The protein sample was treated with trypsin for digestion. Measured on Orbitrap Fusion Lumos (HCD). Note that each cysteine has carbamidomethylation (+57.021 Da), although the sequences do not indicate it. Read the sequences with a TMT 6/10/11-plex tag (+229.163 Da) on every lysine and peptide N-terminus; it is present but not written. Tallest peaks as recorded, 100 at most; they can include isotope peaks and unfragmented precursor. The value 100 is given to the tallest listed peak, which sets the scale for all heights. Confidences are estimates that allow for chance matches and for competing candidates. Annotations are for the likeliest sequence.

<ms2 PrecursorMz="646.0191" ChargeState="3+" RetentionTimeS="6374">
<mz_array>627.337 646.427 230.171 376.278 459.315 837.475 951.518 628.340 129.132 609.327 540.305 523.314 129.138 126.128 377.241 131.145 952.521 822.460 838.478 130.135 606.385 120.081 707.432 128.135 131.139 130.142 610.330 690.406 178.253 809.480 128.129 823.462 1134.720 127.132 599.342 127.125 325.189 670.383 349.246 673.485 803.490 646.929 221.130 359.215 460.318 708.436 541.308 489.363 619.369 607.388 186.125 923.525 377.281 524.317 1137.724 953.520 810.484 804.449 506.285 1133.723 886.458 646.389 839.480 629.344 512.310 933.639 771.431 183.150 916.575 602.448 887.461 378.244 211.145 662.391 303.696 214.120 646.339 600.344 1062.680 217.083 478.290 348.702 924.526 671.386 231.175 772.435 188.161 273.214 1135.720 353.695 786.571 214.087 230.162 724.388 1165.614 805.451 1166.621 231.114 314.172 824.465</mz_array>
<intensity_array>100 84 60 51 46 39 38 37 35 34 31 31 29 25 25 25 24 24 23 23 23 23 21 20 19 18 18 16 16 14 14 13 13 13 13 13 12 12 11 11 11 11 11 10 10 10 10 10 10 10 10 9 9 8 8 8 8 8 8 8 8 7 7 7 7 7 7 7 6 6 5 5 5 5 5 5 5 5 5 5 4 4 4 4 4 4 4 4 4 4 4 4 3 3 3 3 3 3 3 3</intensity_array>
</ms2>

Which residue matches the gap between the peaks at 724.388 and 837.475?
The residue matching the gap of 113.087 is leucine or isoleucine (L/I), residue mass 113.084.

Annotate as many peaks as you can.
immonium F = 120.081, reporter ion = 126.128, reporter ion = 127.125, reporter ion = 127.132, reporter ion = 128.129, reporter ion = 128.135, reporter ion = 129.132, reporter ion = 129.138, reporter ion = 130.135, reporter ion = 130.142, reporter ion = 131.139, reporter ion = 131.145, internal-PL-CO = 183.150, internal-NV-CO = 186.125, internal-PL = 211.145, internal-NV = 214.120, internal-DT = 217.083, whole tag = 230.171, whole tag isotope = 231.175, internal-PLN = 325.189, a1 = 349.246, y1 = 376.278, b1 = 377.241, y1 isotope = 377.281, b1 isotope = 378.244, y2-CH4SO = 459.315, y2-CH4SO isotope = 460.318, y2-NH3 = 506.285, a2 = 512.310, y2 = 523.314, y2 isotope = 524.317, b2 = 540.305, b2 isotope = 541.308, a3 = 599.342, a3 isotope = 600.344, y3-CH4SO = 606.385, y3-CH4SO isotope = 607.388, b3-H2O = 609.327, b3-H2O isotope = 610.330, b3 = 627.337, b3 isotope = 628.340, b3 2nd isotope = 629.344, y3 = 670.383, y3 isotope = 671.386, y4-CH4SO = 707.432, y4-CH4SO isotope = 708.436, b4 = 724.388, y4 = 771.431, y4 isotope = 772.435, a5 = 809.480, a5 isotope = 810.484, y5-CH4SO = 822.460, y5-CH4SO isotope = 823.462, y5-CH4SO 2nd isotope = 824.465, b5 = 837.475, b5 isotope = 838.478, b5 2nd isotope = 839.480, y5 = 886.458, y5 isotope = 887.461, a6 = 923.525, a6 isotope = 924.526, b6 = 951.518, b6 isotope = 952.521, b6 2nd isotope = 953.520, b8 = 1165.614, b8 isotope = 1166.621

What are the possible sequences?
FYSPLNVDTFM(ox)K
Reliability: firm, 99%
Could also be: none close